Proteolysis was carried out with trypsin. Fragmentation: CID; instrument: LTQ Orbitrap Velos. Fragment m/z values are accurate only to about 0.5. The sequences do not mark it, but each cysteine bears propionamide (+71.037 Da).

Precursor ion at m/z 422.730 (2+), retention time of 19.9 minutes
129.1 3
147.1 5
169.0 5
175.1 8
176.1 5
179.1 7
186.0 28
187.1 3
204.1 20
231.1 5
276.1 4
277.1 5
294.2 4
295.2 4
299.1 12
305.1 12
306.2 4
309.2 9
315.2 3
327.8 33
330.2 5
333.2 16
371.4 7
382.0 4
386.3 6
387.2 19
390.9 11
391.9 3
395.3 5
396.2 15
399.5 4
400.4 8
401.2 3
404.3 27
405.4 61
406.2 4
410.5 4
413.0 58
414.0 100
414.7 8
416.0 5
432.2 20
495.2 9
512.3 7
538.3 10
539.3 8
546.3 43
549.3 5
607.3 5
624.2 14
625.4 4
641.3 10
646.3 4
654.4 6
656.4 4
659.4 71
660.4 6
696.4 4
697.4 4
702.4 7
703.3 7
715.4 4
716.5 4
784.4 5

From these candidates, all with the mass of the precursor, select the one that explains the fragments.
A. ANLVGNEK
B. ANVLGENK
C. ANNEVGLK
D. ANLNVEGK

Best fit: D
The number of matched b and y ions is 8 for A, 5 for B, 6 for C and 13 for D.

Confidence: 0.99
Fragment matches:
y1	147.1
y2	204.1
y3	333.2
y4	432.2
y5	546.3
y6	659.4
y7++	387.2
b2	186.0
b3	299.1
b5	512.3
b6	641.3
y1-H2O	129.1
y3-H2O	315.2
b2-NH3	169.0
b4-H2O	395.3
b4-NH3	396.2
b5-NH3	495.2
b6-NH3	624.2
p-H2O++	414.0
b6-NH3 isotope	625.4
y6 isotope	660.4